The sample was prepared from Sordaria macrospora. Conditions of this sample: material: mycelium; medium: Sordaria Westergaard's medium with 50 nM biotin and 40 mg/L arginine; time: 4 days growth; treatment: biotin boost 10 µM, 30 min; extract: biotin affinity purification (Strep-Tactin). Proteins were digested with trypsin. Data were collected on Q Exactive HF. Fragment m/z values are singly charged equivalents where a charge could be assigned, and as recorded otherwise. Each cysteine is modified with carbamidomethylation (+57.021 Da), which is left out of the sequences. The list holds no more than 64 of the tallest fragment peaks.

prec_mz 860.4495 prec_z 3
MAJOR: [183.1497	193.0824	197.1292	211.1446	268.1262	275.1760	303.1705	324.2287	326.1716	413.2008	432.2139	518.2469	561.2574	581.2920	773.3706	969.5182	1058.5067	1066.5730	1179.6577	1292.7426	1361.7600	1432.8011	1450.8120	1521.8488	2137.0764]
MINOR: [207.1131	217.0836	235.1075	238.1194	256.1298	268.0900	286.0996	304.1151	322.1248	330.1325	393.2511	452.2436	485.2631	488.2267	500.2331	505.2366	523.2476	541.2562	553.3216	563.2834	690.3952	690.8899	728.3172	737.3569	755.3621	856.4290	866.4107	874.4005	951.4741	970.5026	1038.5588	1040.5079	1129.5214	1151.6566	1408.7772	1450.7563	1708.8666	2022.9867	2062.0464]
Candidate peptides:
* KLGHSEFGLPILSAAPSTPGTPVESS (prob. 0.99)
PTMs: none; Elemental formula: C115H183N29O38; Monoisotopic mass: 2578.3279 Da; Mass error: -0.5 ppm; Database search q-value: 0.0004; Taxon: Sordaria macrospora; Measured neutral mass: 2578.327 Da; Specificity: one end was not made by the enzyme
Identified fragments: 193.0824 y2, 322.1248 y3, 518.2469 y5, 773.3706 y8, 1058.5067 y11, 856.4290 b8, 969.5182 b9, 485.2631 b9^2, 1066.5730 b10, 1179.6577 b11, 1292.7426 b12, 690.3952 b13^2, 1450.8120 b14, 1521.8488 b15, 304.1151 y3-H2O, 500.2331 y5-H2O, 755.3621 y8-H2O, 1361.7600 b13-H2O, 1432.8011 b14-H2O, 1151.6566 a11, 183.1497 int LP-CO, 197.1292 int PV, 211.1446 int LP, 217.0836 int SE, 238.1194 int APS-H2O, 256.1298 int APS, 324.2287 int LPI, 326.1716 int PVE, 581.2920 int PGTPVE